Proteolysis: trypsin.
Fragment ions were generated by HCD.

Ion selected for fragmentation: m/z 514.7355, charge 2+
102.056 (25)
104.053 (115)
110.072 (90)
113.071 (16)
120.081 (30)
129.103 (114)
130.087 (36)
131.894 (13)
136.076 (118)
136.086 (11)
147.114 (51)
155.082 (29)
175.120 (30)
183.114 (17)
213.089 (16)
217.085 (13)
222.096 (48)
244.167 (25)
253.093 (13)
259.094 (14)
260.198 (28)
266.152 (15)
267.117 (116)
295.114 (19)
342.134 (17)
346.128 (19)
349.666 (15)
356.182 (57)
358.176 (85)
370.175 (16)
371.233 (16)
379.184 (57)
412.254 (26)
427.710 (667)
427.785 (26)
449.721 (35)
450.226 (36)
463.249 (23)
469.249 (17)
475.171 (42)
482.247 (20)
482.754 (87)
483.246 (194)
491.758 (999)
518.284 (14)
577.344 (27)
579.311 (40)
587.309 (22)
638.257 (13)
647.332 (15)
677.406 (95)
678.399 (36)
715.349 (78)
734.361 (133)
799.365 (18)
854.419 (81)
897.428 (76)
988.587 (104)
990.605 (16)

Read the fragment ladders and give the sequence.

For precursor m/z 514.7355 and charge 2+: neutral mass 1027.456 Da.

The y ladder begins at 19.018 (water plus a proton) and is read from the C-terminus:
y1 147.114: +128.096 = K
y2 260.198: +113.084 = L/I
y4 518.284: +258.086 = maybe E + E
y5 647.332: +129.048 = E
y6 734.361: +87.029 = S
y7 897.428: +163.067 = Y
Step from the final y ion to the whole peptide (MH+): 131.04 = M

These singly charged ions give only part of the sequence: MYSE<258.086>LK. L stands for leucine or isoleucine, which have the same mass.

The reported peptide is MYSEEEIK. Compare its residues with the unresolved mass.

EE weighs 258.085, for the gap of 258.086.
Total: 1027.453 Da calculated, 1027.456 Da from the precursor.

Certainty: near certain, 99%
Fragment annotation: 102.056 imm. E; 104.053 imm. M; 129.103 y1-H2O; 130.087 y1-NH3; 136.076 imm. Y; 147.114 y1; 260.198 y2; 267.117 a2; 295.114 b2; 371.233 y3-H2O; 518.284 y4; 647.332 y5; 734.361 y6; 897.428 y7